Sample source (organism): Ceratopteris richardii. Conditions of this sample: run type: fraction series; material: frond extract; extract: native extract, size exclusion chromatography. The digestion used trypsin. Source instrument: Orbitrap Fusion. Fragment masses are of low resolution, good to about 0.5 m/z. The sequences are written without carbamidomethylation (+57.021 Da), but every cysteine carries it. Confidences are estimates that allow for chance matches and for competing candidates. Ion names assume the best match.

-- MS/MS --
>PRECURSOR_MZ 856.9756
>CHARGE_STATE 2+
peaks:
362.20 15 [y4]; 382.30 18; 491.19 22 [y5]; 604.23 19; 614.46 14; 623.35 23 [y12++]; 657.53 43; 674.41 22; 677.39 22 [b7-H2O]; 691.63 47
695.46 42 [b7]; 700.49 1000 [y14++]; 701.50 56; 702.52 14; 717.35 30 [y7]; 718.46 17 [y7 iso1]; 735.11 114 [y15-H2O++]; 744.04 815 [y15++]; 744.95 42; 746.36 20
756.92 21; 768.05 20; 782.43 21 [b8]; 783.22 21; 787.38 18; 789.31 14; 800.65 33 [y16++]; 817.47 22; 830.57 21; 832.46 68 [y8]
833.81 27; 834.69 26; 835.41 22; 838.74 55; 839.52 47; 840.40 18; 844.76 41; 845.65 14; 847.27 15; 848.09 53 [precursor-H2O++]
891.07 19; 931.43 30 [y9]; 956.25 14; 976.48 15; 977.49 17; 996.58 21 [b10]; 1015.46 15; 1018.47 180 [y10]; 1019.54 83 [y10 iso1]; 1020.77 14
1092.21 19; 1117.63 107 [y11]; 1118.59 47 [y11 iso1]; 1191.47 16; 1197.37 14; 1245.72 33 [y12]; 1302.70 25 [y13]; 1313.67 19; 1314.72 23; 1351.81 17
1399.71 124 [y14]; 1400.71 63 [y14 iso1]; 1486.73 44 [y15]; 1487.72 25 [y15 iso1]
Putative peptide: ILSPGQVSVDLLEGGTK - 99%
Modifications: none
Monoisotopic mass: 1711.9356 Da
Mass error: +0.6 ppm
Share of listed intensity explained: 77%
From protein: Dihydrolipoyl dehydrogenase (KP509_33G058700, A0A8T2QQI5)
Location: 167-183
Order not fixed by the main ion series: G14-K17